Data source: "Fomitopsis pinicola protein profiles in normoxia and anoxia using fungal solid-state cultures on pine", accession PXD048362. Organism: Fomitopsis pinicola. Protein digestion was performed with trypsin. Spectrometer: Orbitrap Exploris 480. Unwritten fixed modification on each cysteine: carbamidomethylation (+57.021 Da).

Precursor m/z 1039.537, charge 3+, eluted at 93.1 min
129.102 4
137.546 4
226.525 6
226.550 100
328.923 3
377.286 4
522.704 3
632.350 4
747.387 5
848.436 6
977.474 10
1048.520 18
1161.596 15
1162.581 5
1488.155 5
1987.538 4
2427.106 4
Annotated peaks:
y6 632.350
y7 747.387
y8 848.436
y9 977.474
y10 1048.520
y11 1161.596
First choice: IIVKIENQQGVDNFDEILAETDGVMVAR
Certainty: 60%
Precursor neutral mass: 3115.589 Da